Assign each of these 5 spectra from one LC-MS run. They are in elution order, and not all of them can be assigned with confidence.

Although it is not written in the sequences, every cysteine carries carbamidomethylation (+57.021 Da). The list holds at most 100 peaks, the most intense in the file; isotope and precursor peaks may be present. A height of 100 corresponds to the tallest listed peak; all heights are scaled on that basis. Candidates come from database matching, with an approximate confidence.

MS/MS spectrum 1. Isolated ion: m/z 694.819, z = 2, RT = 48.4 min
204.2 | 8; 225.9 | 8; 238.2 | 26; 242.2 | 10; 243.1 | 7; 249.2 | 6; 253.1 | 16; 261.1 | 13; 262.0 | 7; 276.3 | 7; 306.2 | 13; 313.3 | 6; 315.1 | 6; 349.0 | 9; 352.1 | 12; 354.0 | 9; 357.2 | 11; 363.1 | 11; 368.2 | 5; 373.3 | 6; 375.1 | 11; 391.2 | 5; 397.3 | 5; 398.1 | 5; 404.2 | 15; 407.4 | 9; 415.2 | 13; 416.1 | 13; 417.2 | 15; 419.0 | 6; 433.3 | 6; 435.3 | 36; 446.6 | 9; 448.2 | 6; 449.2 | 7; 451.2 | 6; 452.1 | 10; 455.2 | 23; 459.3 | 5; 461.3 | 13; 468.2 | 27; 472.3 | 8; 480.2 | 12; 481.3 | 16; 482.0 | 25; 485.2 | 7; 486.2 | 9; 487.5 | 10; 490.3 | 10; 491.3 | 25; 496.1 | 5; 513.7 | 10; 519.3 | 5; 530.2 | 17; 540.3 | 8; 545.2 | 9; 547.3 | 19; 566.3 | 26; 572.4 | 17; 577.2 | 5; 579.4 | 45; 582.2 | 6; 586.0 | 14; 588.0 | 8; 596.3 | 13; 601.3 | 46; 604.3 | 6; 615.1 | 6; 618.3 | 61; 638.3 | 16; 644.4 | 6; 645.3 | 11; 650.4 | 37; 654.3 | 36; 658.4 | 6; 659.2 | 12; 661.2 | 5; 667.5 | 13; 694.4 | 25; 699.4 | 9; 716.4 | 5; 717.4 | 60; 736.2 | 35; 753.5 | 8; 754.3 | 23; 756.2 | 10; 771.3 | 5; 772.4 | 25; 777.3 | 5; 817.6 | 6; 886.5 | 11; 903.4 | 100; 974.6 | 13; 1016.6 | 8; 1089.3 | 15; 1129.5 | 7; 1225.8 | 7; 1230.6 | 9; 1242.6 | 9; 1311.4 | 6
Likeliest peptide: AGNGDAWVQDGNGK (99%)
Formula: C57H85N19O22; Bond coverage: 9 of 13
Peak annotations:
204.2  y2
375.1  y4
490.3  y5
618.3  y6
717.4  y7
903.4  y8
974.6  y9
1089.3  y10
545.2  y10^2
415.2  b5
486.2  b6
771.3  b8
1242.6  b13
357.2  y4-H2O
472.3  y5-H2O
601.3  y6-NH3
699.4  y7-H2O
886.5  y8-NH3
1129.5  y11-NH3
650.4  y13-H2O^2
397.3  b5-H2O
468.2  b6-H2O
654.3  b7-H2O
753.5  b8-H2O
754.3  b8-NH3
644.4  a7

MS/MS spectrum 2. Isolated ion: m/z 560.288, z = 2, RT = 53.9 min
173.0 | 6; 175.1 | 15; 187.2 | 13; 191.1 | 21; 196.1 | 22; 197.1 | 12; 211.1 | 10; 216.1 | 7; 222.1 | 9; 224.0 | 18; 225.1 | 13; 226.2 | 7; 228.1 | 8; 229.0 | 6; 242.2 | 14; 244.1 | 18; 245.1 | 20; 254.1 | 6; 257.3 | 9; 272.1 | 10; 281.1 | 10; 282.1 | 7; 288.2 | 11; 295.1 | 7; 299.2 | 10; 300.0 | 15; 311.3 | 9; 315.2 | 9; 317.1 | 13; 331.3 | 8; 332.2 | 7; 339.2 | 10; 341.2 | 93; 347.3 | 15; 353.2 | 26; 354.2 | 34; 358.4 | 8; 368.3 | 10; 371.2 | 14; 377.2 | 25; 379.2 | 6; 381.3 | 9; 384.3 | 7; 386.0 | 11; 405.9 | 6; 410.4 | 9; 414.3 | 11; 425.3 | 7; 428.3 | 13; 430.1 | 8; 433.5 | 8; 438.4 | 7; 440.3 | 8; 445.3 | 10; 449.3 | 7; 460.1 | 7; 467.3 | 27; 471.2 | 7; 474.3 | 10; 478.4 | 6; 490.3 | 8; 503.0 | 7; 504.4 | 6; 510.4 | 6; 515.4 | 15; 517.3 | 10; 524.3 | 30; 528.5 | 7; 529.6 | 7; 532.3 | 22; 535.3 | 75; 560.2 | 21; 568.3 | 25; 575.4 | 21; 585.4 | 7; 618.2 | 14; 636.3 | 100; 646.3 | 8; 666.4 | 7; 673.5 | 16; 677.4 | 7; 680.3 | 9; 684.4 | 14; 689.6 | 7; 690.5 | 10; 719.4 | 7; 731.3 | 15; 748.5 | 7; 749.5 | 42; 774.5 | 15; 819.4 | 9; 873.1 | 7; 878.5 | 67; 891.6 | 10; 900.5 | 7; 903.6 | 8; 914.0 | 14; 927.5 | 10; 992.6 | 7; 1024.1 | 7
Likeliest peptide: QLEITGTSDR (99%)
Formula: C45H78N14O19; Bond coverage: 6 of 9
Peak annotations:
175.1  y1
377.2  y3
535.3  y5
636.3  y6
749.5  y7
878.5  y8
242.2  b2
371.2  b3
585.4  b5
272.1  y2-H2O
618.2  y6-H2O
353.2  b3-H2O
354.2  b3-NH3
467.3  b4-NH3
568.3  b5-NH3
927.5  b9-H2O

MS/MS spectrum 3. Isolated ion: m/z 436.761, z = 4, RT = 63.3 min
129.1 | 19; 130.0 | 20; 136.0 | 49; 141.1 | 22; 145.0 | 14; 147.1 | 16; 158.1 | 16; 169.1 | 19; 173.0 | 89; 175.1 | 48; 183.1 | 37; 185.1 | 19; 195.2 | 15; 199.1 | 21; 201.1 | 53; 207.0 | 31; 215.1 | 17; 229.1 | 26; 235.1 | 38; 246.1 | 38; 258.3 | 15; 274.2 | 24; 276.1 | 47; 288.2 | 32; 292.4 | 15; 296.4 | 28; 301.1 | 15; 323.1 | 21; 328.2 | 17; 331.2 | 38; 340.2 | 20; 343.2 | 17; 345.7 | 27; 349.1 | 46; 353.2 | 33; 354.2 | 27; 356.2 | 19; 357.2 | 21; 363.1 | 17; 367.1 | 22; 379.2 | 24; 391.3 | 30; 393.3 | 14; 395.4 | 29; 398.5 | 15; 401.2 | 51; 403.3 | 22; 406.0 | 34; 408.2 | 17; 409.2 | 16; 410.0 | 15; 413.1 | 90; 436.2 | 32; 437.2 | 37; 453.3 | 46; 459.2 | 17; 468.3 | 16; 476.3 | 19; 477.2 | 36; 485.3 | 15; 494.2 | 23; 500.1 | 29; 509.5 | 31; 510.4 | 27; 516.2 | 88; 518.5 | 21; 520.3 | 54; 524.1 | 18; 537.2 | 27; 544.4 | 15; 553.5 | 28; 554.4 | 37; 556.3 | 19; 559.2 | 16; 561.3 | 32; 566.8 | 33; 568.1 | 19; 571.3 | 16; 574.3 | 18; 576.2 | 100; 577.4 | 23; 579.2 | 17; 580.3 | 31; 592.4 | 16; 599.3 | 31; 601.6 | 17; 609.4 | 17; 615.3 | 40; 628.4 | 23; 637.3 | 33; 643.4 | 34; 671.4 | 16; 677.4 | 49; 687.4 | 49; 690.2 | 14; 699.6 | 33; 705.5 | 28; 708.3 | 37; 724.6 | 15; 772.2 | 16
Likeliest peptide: no reliable match

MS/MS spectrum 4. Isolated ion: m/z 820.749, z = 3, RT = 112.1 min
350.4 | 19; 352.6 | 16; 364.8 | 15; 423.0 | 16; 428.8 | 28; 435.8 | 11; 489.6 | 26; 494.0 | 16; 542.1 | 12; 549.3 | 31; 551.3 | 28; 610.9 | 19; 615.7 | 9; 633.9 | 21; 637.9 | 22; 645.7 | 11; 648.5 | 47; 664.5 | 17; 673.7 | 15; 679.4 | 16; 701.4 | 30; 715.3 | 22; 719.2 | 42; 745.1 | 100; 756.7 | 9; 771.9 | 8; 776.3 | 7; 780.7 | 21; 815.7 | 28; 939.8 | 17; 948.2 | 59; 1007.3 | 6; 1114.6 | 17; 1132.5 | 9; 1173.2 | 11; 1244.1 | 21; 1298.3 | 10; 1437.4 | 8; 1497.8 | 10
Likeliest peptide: unidentified

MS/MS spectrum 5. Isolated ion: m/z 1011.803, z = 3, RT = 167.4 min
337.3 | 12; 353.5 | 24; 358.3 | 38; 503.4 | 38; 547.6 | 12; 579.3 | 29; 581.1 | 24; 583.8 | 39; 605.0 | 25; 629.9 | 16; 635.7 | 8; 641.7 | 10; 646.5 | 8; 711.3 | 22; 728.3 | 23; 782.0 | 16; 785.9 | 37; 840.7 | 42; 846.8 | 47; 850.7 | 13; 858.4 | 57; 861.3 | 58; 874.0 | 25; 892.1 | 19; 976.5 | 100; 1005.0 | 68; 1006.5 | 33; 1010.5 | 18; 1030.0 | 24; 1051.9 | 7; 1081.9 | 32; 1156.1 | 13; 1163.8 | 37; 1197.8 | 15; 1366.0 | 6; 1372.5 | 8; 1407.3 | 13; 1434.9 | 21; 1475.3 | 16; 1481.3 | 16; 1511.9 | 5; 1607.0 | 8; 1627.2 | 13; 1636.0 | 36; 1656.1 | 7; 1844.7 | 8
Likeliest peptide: unassigned

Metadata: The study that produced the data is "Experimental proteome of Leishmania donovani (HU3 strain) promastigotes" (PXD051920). The material is from Leishmania donovani. Recorded for this sample: strain: HU3; material: promastigote cells; time: mid-logarithmic growth phase; medium: RPMI with 10% fetal bovine serum and hemin. Proteins were cut into peptides with trypsin. The peptides were measured on LTQ Orbitrap Velos. Expect fragment mass errors of up to 0.5 m/z.